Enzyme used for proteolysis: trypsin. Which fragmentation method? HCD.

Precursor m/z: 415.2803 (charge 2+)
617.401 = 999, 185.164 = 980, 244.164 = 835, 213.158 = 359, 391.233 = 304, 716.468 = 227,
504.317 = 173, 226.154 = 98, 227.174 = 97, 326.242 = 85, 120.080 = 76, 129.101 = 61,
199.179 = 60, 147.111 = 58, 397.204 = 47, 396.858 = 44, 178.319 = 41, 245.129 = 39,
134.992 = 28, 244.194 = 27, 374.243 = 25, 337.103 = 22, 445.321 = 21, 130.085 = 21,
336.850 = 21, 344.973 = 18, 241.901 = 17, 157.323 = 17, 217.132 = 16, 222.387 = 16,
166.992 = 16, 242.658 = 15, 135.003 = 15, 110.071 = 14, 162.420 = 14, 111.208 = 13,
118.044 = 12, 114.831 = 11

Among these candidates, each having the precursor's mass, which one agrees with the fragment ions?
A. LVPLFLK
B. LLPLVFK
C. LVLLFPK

Option C: LVLLFPK. The number of matched b and y ions is 4 for A, 3 for B and 8 for C.

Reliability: high
Fragment annotation: {"147.11": "y1 +K", "244.16": "y2 +P", "391.23": "y3 +F", "504.32": "y4 +L", "617.40": "y5 +L", "716.47": "y6 +V", "213.16": "b2 +LV", "326.24": "b3 +L", "129.10": "y1-H2O", "130.09": "y1-NH3", "226.15": "y2-H2O", "185.16": "a2", "199.18": "int. LL-CO", "217.13": "int. FP-CO", "227.17": "int. LL", "245.13": "int. FP", "374.24": "int. LLF", "120.08": "immonium F"}